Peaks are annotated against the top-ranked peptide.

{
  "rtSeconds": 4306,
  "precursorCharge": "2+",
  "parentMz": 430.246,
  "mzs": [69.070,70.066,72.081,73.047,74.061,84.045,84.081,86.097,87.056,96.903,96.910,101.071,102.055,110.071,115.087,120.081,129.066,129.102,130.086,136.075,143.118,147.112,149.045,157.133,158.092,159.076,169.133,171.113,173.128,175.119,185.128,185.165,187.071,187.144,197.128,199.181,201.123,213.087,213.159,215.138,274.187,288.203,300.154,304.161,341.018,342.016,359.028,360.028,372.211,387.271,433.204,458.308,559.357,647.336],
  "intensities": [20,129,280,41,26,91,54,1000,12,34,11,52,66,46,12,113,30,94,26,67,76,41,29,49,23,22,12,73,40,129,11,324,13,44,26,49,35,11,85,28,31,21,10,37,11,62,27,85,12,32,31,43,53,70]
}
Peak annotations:
  175.12 y1 +R
  304.16 y2 +E
  433.20 y3 +E
  647.34 y5 +TL
  213.16 b2 +VI
  158.09 y1-NH3
  185.17 a2
  187.14 int. IT-CO
  197.13 int. IT-H2O
  215.14 int. IT
  72.08 V immonium
  74.06 T immonium
  84.05 E-H2O immonium
  86.10 L/I immonium
  102.06 E immonium
Suggested sequence: VITLEER
Conf.: 0.85
Calculated mass: 858.4811 Da; Explained intensity: 59%; Bond coverage: 4 of 6; Precursor neutral mass: 858.477 Da; Order not fixed by the main ion series: V1-I2, T3-L4
Looks chimeric with: LGETAIVR/2 at m/z 429.75, with b2 171.11, y2 274.19, b3 300.15, y3 387.27, y4 458.31, y5 559.36

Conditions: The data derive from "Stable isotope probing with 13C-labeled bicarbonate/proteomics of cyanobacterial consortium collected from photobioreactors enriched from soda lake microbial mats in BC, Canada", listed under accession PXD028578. Stable isotope probing with 13C-bicarbonate combined with metaproteomics was used to follow carbon transfer from the cyanobacterium Candidatus Phormidium alkaliphilum to heterotrophic members of an alkaliphilic soda-lake consortium. Cultures from a stirred photobioreactor received 2% 13C bicarbonate under a 16:8 h light:dark cycle. Samples were taken initially and at the end of each day and night over two days. Sample details: organism: cyanobacterial consortium (Candidatus Phormidium alkaliphilum with heterotrophic bacteria); material: cell pellet; treatment: 13C-bicarbonate (2% 13C); setting: stirred photobioreactor, 16:8 h light:dark. Cleavage enzyme: trypsin. Acquisition: HCD on Q Exactive.